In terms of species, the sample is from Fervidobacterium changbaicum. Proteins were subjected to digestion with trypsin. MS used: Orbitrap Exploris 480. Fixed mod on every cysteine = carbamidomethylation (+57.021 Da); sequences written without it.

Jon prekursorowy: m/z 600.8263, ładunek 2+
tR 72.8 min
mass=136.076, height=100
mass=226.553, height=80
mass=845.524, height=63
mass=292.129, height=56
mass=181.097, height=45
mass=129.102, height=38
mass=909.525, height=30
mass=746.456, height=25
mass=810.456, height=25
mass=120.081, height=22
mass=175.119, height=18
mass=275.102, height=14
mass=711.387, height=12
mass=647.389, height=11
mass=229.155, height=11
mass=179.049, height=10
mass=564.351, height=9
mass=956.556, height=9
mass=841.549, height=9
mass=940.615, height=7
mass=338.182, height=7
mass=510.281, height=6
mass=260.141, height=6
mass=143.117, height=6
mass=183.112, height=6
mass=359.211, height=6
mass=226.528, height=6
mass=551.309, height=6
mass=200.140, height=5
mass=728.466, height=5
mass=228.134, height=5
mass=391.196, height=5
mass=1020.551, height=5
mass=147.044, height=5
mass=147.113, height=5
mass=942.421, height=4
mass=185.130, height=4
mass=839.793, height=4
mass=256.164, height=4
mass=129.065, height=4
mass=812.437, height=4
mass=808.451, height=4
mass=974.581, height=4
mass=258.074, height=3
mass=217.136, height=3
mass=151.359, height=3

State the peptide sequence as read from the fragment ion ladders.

The neutral mass is 1199.638 Da for the 2+ precursor at m/z 600.8263.

y series, read from the C-terminus, starting from water plus a proton (19.018):
y1 175.119: +156.101 = R
y2 338.182: +163.063 = Y
y4 564.351: +226.169 = possibly L/I + L/I
y5 711.387: +147.036 = M(+15.99)
y6 810.456: +99.069 = V
y7 909.525: +99.069 = V
Step from the last y ion to MH+: 291.12 = a gap (could be Q + Y, in either order)

b series, N-terminal end first, starting from the mass of a proton (1.007):
b2 292.129: +291.122 = a gap (could be Q + Y, in either order)
b3 391.196: +99.067 = V

Reading, N- to C-terminus: {291.122}VVM(+15.99){226.169}YR (unresolved stretches are given as masses).

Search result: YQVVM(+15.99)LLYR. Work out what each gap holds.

- YQ: calculated 291.122, observed 291.122
- LL: calculated 226.168, observed 226.169
Peptide mass: 1199.637 Da (calculated).

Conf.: 0.99
Assignments: 175.119 [y1 +R]; 338.182 [y2 +Y]; 564.351 [y4 +LL]; 711.387 [y5 +M(+15.99)]; 810.456 [y6 +V]; 909.525 [y7 +V]; 292.129 [b2 +YQ]; 391.196 [b3 +V]; 647.389 [y5-CH4SO]; 746.456 [y6-CH4SO]; 845.524 [y7-CH4SO]; 1020.551 [y8-NH3]; 275.102 [b2-NH3]; 136.076 [imm Y]